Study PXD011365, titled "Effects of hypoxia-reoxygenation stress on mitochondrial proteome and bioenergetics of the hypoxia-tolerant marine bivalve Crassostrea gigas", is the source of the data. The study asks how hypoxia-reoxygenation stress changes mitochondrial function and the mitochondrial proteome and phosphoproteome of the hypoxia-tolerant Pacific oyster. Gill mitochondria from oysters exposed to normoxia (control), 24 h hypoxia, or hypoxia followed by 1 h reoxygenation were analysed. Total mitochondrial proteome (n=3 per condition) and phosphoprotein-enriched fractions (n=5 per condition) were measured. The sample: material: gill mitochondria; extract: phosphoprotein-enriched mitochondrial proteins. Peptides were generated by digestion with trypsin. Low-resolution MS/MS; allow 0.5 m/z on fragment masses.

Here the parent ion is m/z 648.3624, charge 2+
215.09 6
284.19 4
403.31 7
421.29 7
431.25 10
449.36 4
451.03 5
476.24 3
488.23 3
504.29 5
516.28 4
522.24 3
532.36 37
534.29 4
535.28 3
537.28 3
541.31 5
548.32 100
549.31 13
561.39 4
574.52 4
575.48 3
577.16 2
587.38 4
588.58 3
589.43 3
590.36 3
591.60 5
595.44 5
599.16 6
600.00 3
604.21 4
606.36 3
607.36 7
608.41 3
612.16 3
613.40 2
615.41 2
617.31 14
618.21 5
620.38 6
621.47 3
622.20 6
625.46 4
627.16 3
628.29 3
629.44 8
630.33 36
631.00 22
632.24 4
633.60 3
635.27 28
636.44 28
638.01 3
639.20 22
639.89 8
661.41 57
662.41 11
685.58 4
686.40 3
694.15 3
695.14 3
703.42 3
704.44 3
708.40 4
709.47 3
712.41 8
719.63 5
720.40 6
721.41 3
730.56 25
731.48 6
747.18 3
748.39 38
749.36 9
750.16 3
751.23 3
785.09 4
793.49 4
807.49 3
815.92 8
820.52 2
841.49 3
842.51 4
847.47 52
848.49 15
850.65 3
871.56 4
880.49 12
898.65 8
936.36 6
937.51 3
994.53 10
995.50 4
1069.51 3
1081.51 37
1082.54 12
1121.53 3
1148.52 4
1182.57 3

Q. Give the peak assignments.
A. 548.32 y4; 661.41 y5 +L; 847.47 y6 +W; 994.53 y7 +F; 1081.51 y8 +S; 1182.57 y9 +T; 215.09 b2 +IT; 449.36 b4 +SF; 635.27 b5 +W; 748.39 b6 +L; 1121.53 b9 +PYI; 532.36 y8-H2O++; 284.19 b3-H2O; 431.25 b4-H2O; 617.31 b5-H2O; 421.29 a4; 607.36 a5; 720.40 a6; 639.20 parent-H2O++; 549.31 y4 isotope; 618.21 b5-H2O isotope; 662.41 y5 isotope; 749.36 b6 isotope; 848.49 y6 isotope; 995.50 y7 isotope; 1082.54 y8 isotope

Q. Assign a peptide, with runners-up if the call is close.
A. {"ITSFWLPYIR": 0.99}

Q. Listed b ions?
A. b2, b4, b5, b6 and b9.

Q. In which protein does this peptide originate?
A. Mitochondrial Rho GTPase (A0A8W8MIS3), residues 95 to 104; the same sequence is also encoded elsewhere (other genes: 2).

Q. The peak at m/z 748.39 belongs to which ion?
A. Ion b6 is the peak at m/z 748.39: the first 6 residues (ITSFWL), charge 1+.

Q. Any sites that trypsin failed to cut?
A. Missed cleavages: none.